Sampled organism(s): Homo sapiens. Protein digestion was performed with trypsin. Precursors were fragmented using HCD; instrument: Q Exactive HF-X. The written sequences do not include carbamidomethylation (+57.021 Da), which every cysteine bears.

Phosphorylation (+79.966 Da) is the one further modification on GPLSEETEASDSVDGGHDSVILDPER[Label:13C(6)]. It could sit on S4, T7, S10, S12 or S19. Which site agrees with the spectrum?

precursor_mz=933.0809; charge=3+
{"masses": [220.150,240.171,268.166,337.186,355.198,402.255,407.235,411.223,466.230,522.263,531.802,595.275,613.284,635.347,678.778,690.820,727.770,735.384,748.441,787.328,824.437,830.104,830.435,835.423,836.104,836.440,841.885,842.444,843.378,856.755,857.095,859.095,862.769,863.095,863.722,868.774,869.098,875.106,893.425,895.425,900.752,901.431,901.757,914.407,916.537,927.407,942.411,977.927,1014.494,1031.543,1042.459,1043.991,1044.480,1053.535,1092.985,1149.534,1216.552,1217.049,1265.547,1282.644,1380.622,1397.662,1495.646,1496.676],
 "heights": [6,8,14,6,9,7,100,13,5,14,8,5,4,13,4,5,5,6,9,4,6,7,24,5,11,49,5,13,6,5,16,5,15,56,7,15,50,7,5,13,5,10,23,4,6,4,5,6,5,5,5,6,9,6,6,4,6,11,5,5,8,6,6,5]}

The evidence from y8 at 1014.494, y12 at 1380.622 and y13 at 1495.646 fits S19 and not S12. It is S19, and not S10, that fits y8 at 1014.494, y12 at 1380.622 and y13 at 1495.646. For b8 at 843.378, y18²⁺ at 977.927 and y12 at 1380.622, S19 gives a match and placement on T7 gives none. GPLSEETEASDSVDGGHDS[Phospho]VILDPER[Label:13C(6)], with S19 as the site.

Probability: 0.99
Annotated peaks: [(407.235, "y3"), (522.263, "y4"), (268.166, "b3"), (635.347, "y5"), (1217.049, "y23-H3PO4²⁺ isotope"), (748.441, "y6"), (355.198, "b4"), (1380.622, "y12"), (240.171, "a3"), (916.537, "y8-H3PO4"), (977.927, "y18²⁺"), (1043.991, "y20-H3PO4²⁺"), (843.378, "b8"), (1092.985, "y20²⁺"), (337.186, "b4-H2O"), (1397.662, "y13-H3PO4"), (1216.552, "y23-H3PO4²⁺"), (1495.646, "y13"), (1282.644, "y12-H3PO4"), (942.411, "y17²⁺"), (893.425, "y17-H3PO4²⁺"), (1265.547, "y23²⁺"), (466.230, "b5-H2O"), (1014.494, "y8"), (595.275, "b6-H2O"), (1042.459, "y19²⁺"), (1031.543, "y9-H3PO4"), (690.820, "y12²⁺"), (613.284, "b6"), (914.407, "b9"), (927.407, "p-NH3³⁺")]